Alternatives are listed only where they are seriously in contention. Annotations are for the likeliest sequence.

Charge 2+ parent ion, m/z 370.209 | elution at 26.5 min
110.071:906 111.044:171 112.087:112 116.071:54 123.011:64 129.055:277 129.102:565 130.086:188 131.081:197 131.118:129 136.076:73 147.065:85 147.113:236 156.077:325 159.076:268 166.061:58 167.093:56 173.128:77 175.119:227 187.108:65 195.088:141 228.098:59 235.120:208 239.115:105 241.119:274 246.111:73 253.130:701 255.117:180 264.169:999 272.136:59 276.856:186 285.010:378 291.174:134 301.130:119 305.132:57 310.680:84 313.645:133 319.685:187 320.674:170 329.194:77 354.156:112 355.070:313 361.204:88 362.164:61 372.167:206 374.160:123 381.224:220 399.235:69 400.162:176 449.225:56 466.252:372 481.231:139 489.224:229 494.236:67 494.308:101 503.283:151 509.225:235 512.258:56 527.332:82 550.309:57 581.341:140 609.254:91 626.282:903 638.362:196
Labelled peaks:
y1	147.113
y5	581.341
y5++	291.174
y6	638.362
y6++	319.685
b2	159.076
y1-H2O	129.102
y1-NH3	130.086
y6-H2O++	310.680
a2	131.081
precursor-H2O++	361.204
H immonium	110.071
Call: TGHLSPK
Chance of being right: 0.60
Observed mass: 738.403 Da

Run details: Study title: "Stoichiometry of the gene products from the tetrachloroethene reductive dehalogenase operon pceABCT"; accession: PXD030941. Sampled organism(s): Dehalobacter restrictus. The proteins were cleaved with trypsin. Note that the data were acquired on Orbitrap Exploris 480 with HCD fragmentation.